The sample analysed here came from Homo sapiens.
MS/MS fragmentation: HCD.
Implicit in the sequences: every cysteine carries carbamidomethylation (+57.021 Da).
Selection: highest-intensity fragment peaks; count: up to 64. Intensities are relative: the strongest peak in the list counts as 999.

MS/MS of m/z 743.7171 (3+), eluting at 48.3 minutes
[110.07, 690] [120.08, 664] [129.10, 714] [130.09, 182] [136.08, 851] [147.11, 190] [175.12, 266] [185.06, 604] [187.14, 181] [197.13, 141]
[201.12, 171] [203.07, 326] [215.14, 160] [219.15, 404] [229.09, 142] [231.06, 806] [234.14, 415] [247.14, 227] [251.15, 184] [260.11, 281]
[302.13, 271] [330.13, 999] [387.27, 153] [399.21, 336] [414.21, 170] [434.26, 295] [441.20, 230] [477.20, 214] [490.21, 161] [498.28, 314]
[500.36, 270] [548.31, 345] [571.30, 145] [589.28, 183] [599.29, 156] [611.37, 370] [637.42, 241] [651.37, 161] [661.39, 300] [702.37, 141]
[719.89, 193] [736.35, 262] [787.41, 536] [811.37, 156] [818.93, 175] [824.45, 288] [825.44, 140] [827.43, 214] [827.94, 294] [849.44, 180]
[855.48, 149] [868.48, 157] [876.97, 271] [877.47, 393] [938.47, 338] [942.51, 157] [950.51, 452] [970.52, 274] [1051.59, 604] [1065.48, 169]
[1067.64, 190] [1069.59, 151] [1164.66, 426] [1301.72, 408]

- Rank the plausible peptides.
  DDVFVNTHHILNYLNSLSK
Reliability: 99%

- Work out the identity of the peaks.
  110.07 (imm H); 120.08 (imm F); 129.10 (y1-H2O); 130.09 (y1-NH3); 136.08 (imm Y); 147.11 (y1); 201.12 (int SL); 203.07 (a2); 219.15 (int VF-CO); 231.06 (b2); 234.14 (y2); 247.14 (int VF); 251.15 (int HI); 302.13 (a3); 330.13 (b3); 434.26 (y4); 477.20 (b4); 490.21 (int NTHH); 548.31 (y5); 651.37 (y11++); 661.39 (y6); 719.89 (y12++); 818.93 (y14-NH3++); 824.45 (y7); 827.43 (y14++); 827.94 (y14++ isotope); 876.97 (y15++); 877.47 (y15++ isotope); 950.51 (y16++); 1051.59 (y9); 1065.48 (b9); 1164.66 (y10); 1301.72 (y11)

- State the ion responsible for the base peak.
  The peak at m/z 330.13 belongs to b3, i.e. the first 3 residues (DDV), charge 1+.